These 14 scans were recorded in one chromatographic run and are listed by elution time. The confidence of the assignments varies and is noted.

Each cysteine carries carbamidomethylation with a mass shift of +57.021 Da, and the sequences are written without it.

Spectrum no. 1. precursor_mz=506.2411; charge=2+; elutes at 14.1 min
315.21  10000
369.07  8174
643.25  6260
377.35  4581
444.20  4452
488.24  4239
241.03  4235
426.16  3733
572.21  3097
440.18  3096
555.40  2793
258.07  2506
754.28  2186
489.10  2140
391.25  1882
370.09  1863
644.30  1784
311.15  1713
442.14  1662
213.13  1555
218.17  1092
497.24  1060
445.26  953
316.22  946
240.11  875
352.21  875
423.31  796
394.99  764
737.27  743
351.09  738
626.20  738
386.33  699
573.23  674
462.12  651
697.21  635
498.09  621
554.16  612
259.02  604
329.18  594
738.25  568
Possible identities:
  EE(-18.01)QAQEPAK	uncertain
  E(-18.01)EQAQEPAK	outside chance
The site of the modification is ambiguous.
Fragment assignments, assuming the first:
- y2, 218.17
- y3, 315.21
- y4, 444.20
- y5, 572.21
- y6, 643.25
- y7 2+, 386.33
- y8 2+, 442.14
- b2, 241.03
- b3, 369.07
- b4, 440.18
- b6, 697.21
- y5-H2O, 554.16
- y6-NH3, 626.20
- y7-NH3, 754.28
- b3-H2O, 351.09
- b3-NH3, 352.21
- a2, 213.13
- p-H2O 2+, 497.24
- b3 13C, 370.09
- y4 13C, 445.26
- y5 13C, 573.23
- y6 13C, 644.30

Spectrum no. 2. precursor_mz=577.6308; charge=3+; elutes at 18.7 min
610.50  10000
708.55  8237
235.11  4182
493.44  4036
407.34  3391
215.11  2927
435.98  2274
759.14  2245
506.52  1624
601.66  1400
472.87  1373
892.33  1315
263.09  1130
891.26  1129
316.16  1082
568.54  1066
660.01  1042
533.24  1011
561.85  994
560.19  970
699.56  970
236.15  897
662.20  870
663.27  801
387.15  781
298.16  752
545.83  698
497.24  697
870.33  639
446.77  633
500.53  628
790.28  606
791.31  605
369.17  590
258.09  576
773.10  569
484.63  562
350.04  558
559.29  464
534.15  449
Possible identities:
  DVTPVPHN(+0.98)GCRPPKR	secure
Precursor error: +1.4 ppm
Intensity explained: 64%
Order taken from the database: D1-V2, G9-R11, P12-R15
Fragment assignments:
- y4, 497.24
- y7, 870.33
- y7 2+, 435.98
- y8 2+, 493.44
- y9 2+, 561.85
- y10 2+, 610.50
- y11 2+, 660.01
- y12 2+, 708.55
- y12 3+, 472.87
- y13 2+, 759.14
- y13 3+, 506.52
- b2, 215.11
- b3, 316.16
- b3-H2O, 298.16
- y10 3+ or y6 2+, 407.34

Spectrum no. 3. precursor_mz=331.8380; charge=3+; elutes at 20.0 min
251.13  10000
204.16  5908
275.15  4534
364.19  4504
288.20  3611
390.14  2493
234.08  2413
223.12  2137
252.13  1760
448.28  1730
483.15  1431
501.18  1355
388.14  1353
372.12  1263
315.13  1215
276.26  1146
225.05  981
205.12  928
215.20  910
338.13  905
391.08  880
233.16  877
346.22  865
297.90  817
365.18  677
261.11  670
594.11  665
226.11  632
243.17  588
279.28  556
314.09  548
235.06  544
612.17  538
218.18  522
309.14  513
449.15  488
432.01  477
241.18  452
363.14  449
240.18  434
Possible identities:
  LHLEE(-18.01)DAGK	favoured
  LHLEED(-18.01)AGK	outside chance
  LHLE(-18.01)EDAGK	outside chance
The site of the modification is ambiguous.
Fragment assignments, assuming the first:
- y2, 204.16
- y3, 275.15
- y4, 390.14
- y5, 501.18
- b3, 364.19
- y5-H2O, 483.15
- b2-H2O, 233.16
- b3-H2O, 346.22
- a2, 223.12
- b2 or y5 2+, 251.13
- y7 2+ or y4-H2O, 372.12
- b3 13C, 365.18
- y4 13C, 391.08

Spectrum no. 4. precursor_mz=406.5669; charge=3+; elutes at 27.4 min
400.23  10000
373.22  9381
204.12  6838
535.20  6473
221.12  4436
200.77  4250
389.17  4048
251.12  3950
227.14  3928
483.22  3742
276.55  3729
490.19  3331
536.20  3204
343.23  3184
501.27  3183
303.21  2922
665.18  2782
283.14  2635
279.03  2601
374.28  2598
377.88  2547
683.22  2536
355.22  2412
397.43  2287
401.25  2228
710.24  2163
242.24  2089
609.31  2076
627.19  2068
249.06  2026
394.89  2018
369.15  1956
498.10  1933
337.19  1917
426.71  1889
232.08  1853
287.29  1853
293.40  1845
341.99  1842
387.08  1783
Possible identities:
  KITFTGS(-18.01)TPVGK	uncertain
  KITFT(-18.01)GSTPVGK	outside chance
  KITFTGST(-18.01)PVGK	outside chance
The site of the modification is ambiguous.
Fragment assignments, assuming the first:
- y2, 204.12
- y3, 303.21
- y4, 400.23
- y4 2+, 200.77
- y5, 501.27
- y5 2+, 251.12
- y7, 627.19
- b2, 242.24
- b3, 343.23
- b4, 490.19
- y7-H2O, 609.31
- y4 13C, 401.25

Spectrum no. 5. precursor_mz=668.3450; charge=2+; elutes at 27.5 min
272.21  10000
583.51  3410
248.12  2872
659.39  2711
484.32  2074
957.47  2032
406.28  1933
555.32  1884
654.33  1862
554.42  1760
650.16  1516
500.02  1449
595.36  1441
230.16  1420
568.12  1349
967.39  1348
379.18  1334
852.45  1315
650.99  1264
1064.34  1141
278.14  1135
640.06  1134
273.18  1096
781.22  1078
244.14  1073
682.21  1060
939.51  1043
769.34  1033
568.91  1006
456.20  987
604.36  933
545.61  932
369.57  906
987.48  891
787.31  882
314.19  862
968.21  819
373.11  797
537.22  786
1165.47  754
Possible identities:
  GIK(+70.04)DAVSSEMTK	probable
Precursor error: +0.2 ppm
Intensity explained: 50%
Order taken from the database: S7-E9, T11-K12
Fragment assignments:
- y2, 248.12
- y3, 379.18
- y6, 682.21
- y7, 781.22
- y8, 852.45
- y9, 967.39
- y10, 1165.47
- y10 2+, 583.51
- y11 2+, 640.06
- b5, 555.32
- b6, 654.33
- b9, 957.47
- y2-H2O, 230.16
- b5-H2O, 537.22
- b9-H2O, 939.51
- a4, 456.20
- b4 or y9 2+, 484.32
- y5 or b11 2+, 595.36
- p-H2O 2+, 659.39
- y9 13C, 968.21

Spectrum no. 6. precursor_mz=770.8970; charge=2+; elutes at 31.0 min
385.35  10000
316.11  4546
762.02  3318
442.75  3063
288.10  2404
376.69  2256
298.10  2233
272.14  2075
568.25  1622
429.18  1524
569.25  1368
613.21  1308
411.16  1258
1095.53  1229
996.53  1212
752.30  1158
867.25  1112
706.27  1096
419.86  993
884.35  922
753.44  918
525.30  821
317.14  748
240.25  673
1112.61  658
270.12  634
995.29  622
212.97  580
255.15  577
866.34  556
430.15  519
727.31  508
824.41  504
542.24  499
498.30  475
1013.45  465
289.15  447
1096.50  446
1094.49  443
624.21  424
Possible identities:
  EWIVEN(+0.98)QVNRPR	uncertain
  EWIVENQ(+0.98)VNRPR	outside chance
  EWIVENQVN(+0.98)RPR	outside chance
The site of the modification is ambiguous.
Fragment assignments, assuming the first:
- y2, 272.14
- y4, 542.24
- y6 2+, 385.35
- y7, 884.35
- y7 2+, 442.75
- y8, 1013.45
- y9, 1112.61
- y10 2+, 613.21
- y11 2+, 706.27
- b2, 316.11
- b3, 429.18
- y2-NH3, 255.15
- y4-NH3, 525.30
- y6-NH3, 752.30
- y7-H2O, 866.34
- y8-NH3, 996.53
- y8-H2O 2+, 498.30
- y9-H2O, 1094.49
- b2-H2O, 298.10
- b3-H2O, 411.16
- a2, 288.10
- b9-H2O or y9-NH3, 1095.53
- p-H2O 2+, 762.02
- b3 13C, 430.15

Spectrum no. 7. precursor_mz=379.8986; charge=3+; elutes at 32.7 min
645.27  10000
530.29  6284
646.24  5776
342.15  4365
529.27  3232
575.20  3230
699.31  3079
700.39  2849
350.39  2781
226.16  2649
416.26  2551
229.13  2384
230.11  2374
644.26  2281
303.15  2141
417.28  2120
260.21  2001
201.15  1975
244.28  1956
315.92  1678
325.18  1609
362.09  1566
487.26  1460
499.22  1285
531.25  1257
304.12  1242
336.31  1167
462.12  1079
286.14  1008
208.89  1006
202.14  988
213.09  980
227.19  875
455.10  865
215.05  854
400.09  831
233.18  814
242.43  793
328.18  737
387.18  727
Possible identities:
  LPQVPDALKR with an M+1 precursor	probable
Intensity explained: 22%
Order taken from the database: P2-V4, P5-D6, K9-R10
Fragment assignments:
- y2, 303.15
- y3, 416.26
- y4, 487.26
- y4 2+, 244.28
- y6, 699.31
- y6 2+, 350.39
- y9 3+, 342.15
- y2-NH3, 286.14

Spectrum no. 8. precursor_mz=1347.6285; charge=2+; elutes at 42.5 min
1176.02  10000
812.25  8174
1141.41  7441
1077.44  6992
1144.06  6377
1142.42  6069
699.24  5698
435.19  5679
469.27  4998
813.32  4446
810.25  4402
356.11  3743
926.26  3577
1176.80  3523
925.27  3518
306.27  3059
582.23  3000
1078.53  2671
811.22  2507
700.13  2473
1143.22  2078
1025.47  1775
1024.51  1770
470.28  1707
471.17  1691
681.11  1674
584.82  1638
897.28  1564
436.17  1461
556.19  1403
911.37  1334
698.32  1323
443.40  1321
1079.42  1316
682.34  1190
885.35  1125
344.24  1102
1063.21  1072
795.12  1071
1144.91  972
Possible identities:
  LDDPEEIIVNTQGKPM(+15.99)SPYDEMR with an M+1 precursor	probable
Intensity explained: 57%
Order taken from the database: L1-D3, P4-E6, N10-K14, P15-M16, P18-D20, M22-R23
Fragment assignments:
- y2, 306.27
- y3, 435.19
- y6, 810.25
- y7, 897.28
- y9, 1141.41
- y15 2+, 885.35
- y20 2+, 1176.02
- b3, 344.24
- b6, 699.24
- b7, 812.25
- b8, 925.27
- b9, 1024.51
- b6-H2O, 681.11
- y3 13C, 436.17
- b6 13C, 700.13
- y6 13C, 811.22
- b7 13C, 813.32
- y9 13C, 1142.42

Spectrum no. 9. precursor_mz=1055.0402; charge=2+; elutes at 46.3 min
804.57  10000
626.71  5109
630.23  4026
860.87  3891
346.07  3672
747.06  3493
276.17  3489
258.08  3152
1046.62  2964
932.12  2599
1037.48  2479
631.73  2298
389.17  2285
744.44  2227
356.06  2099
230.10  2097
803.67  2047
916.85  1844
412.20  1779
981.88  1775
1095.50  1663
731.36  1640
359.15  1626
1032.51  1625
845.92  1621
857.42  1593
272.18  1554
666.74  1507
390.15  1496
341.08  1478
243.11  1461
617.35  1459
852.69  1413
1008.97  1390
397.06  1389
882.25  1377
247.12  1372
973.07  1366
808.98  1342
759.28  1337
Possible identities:
  MDVFHQNHLELQNLIEK with an M+1 precursor	uncertain
  MDVFHQ(+0.98)NHLELQNLIEK	outside chance
  MDVFHQN(+0.98)HLELQNLIEK	outside chance
The extra dalton could be deamidation or an isotope peak.
Fragment assignments, assuming the first:
- y2, 276.17
- y3, 389.17
- y6, 744.44
- y7, 857.42
- b2, 247.12
- b3, 346.07
- b5, 630.23
- b10 2+, 626.71
- b12 2+, 747.06
- b14 2+, 860.87
- y2-H2O, 258.08

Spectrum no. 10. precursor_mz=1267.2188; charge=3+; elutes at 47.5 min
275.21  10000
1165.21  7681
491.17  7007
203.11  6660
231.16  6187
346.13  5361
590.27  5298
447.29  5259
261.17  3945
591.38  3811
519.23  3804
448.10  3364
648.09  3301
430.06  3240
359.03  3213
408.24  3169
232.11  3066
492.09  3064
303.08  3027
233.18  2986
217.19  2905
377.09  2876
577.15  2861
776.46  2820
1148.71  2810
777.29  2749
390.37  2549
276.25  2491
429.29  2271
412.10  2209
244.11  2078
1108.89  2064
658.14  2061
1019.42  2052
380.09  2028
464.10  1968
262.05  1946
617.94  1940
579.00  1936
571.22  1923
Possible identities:
  MVDTCAAEFESETPYFYSTYEEENESVVTDKK with an M+1 precursor	probable
Intensity explained: 44%
Order taken from the database: M1-V2, C5-E22, N24-E25, S26-V27
Fragment assignments:
- y2, 275.21
- y3, 390.37
- y4, 491.17
- y5, 590.27
- y7, 776.46
- y9, 1019.42
- y10, 1148.71
- b2, 231.16
- b3, 346.13
- b4, 447.29
- b4-H2O, 429.29
- a2, 203.11
- y4 13C, 492.09

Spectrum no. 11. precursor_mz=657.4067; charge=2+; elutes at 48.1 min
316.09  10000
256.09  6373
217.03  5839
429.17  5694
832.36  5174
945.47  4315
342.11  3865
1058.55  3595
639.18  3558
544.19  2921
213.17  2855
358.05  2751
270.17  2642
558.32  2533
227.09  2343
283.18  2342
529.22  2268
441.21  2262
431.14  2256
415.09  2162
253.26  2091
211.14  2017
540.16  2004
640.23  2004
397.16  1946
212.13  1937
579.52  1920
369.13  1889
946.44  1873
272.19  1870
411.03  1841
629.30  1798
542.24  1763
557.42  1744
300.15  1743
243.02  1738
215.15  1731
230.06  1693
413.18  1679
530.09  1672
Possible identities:
  VGVLIEDVLTKK	favoured
Fragment assignments:
- y7, 832.36
- y8, 945.47
- y9, 1058.55
- y10 2+, 579.52
- b3, 256.09
- b4, 369.13
- y8 13C, 946.44

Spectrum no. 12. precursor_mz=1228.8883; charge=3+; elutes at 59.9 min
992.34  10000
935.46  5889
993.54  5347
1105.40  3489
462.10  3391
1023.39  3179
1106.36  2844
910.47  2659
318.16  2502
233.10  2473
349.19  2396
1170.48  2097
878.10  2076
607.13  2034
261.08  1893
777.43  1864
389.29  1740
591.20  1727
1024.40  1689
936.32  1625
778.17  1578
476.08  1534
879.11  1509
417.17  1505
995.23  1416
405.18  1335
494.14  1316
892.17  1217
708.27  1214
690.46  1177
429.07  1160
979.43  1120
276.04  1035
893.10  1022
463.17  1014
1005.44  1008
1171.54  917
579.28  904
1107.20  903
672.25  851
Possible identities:
  ELNHLTSDIFEQN(+0.98)GESPYGVCGMIGGTWEWTR	outside chance
Fragment assignments:
- y2, 276.04
- y3, 462.10
- y4, 591.20
- y8, 992.34
- y9, 1105.40
- y17 2+, 979.43
- b4, 494.14
- b5, 607.13
- b6, 708.27
- b9, 1023.39
- b10, 1170.48
- b4-H2O, 476.08
- b7-NH3, 778.17
- b9-H2O, 1005.44
- y5 2+ or b7-H2O 2+, 389.29
- y16 2+ or y7, 935.46
- y3 13C, 463.17
- b9 13C, 1024.40
- y9 13C, 1106.36
- b10 13C, 1171.54

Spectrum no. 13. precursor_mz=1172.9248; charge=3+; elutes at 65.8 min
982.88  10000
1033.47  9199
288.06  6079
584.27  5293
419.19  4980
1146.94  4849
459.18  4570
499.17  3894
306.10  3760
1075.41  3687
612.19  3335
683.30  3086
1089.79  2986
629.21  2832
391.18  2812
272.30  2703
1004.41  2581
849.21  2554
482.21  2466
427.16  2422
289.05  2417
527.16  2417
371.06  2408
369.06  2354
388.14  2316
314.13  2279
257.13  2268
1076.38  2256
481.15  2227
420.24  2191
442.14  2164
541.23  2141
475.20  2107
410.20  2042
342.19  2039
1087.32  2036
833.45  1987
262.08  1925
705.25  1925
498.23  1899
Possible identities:
  AMANAGISVDFFNITPSEIVYTVAGNKTETAQR with an M+1 precursor	probable
Intensity explained: 51%
Order taken from the database: A1-N4, G6-I7, S8-F12, P16-V23, G25-N26, T28-E29, T30-R33
Fragment assignments:
- y4, 475.20
- y6, 705.25
- y7, 833.45
- y9, 1004.41
- y10, 1075.41
- y18 2+, 982.88
- y19 2+, 1033.47
- y20 2+, 1089.79
- y21 2+, 1146.94
- b4, 388.14
- b5, 459.18
- b7, 629.21
- b4-NH3, 371.06
- b5-NH3, 442.14
- b6-H2O, 498.23
- b6-NH3, 499.17
- b7-NH3, 612.19
- y10 13C, 1076.38

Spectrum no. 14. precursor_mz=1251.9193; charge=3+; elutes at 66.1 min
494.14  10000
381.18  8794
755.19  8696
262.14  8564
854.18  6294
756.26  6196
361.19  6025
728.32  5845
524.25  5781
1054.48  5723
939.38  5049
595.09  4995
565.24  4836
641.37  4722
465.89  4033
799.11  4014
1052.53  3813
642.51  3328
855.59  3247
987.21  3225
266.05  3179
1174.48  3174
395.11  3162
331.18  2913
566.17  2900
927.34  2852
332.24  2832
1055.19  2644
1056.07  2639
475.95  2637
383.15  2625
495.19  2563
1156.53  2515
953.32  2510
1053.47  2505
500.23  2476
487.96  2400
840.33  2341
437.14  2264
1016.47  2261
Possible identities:
  YAPPADIAGMSVIGSDEVGTGDYFGPMTVVCAYVDK with an M+1 precursor	probable
Intensity explained: 38%
Order taken from the database: Y1-A5, D6-I7, A8-M10, S11-D22, Y23-M27, D35-K36
Fragment assignments:
- y2, 262.14
- y3, 361.19
- y4, 524.25
- y5, 595.09
- y6, 755.19
- y7, 854.18
- y8, 953.32
- y9, 1054.48
- b5, 500.23
- b7, 728.32
- b10, 987.21
- b22 2+, 1052.53

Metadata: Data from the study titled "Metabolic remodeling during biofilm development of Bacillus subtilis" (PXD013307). organism=Bacillus subtilis subsp. subtilis NCIB 3610 = ATCC 6051 = DSM 10. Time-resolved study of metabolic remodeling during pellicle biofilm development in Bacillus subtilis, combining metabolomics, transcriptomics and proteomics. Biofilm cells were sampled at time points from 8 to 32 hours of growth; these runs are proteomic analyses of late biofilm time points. Proteins were subjected to digestion with trypsin. The fragments were produced by HCD. MS2 resolution: low (0.5 m/z tolerance).